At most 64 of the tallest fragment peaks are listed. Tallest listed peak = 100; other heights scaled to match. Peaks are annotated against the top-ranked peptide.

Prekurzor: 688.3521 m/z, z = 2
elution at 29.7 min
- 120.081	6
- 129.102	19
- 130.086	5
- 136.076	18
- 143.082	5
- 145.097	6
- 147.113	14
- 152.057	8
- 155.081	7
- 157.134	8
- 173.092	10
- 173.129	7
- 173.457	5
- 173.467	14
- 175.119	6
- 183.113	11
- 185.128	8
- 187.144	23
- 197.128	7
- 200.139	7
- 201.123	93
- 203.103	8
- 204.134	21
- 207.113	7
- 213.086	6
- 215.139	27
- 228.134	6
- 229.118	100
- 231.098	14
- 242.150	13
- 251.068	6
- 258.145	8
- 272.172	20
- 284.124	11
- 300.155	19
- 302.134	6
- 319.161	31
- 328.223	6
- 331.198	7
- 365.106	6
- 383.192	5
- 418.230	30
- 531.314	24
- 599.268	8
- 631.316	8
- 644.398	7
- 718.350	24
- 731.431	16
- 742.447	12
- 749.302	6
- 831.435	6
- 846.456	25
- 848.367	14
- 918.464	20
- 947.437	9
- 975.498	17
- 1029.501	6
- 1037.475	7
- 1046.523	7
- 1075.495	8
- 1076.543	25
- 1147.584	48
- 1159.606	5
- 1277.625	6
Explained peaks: y1-H2O (129.102) | y1-NH3 (130.086) | int. AT-CO (145.097) | y1 (147.113) | int. AT-H2O (155.081) | int. AT (173.092) | a2 (201.123) | int. TE-CO (203.103) | y2 (204.134) | int. TE-H2O (213.086) | b2 (229.118) | int. TE (231.098) | b3 (300.155) | y3-NH3 (302.134) | y3 (319.161) | b4-H2O (383.192) | y4 (418.230) | y5 (531.314) | y6 (644.398) | y7 (731.431) | y8 (846.456) | y9 (975.498) | y10 (1076.543) | y11 (1147.584)
Peptide matches:
1) VEATEDSIIVDGK, probability 99%
PTMs: none; Theoretical neutral mass: 1374.6878 Da; Error: +1.3 ppm; Share of listed intensity explained: 59%; Bonds covered: 11 of 12; Order taken from the database: V1-E2

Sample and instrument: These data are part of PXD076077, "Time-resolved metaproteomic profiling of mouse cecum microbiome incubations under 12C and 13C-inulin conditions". The proteins were cleaved with trypsin. Precursors were fragmented using HCD; instrument: Orbitrap Fusion.